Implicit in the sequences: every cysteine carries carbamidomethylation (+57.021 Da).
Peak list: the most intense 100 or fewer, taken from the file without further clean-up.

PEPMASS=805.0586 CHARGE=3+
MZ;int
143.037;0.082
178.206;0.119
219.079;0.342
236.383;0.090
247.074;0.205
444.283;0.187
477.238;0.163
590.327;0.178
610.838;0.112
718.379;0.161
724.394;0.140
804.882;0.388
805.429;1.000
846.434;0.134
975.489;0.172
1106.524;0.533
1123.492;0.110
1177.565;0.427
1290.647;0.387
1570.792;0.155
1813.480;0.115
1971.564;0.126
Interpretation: DMIEQQQHLLAMEQQIQSSR
Certainty: 90%
Modified residues: none; Calculated mass: 2412.1526 Da; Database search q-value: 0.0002; Protein's organism: Trichoplusia ni; Precursor neutral mass: 2412.154 Da; Order not shown by the fragments: D1-M2, I3-L9, Q17-R20
Ions assigned: 477.238 y4, 590.327 y5, 718.379 y6, 846.434 y7, 975.489 y8, 1106.524 y9, 1177.565 y10, 1290.647 y11, 247.074 b2, 219.079 a2

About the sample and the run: The study covers Spodoptera frugiperda and Trichoplusia ni. Cell pellets lysed by sonication in RapiGest, reduced/alkylated, TCA precipitated, LysC/trypsin digested, HLB desalted, offline high-pH RP fractionation into 10 pooled fractions; nanoLC-MS/MS DDA HCD on Orbitrap Fusion Lumos. Protease: trypsin. Processing: isotope clusters collapsed and converted to charge 1; other peaks left as measured.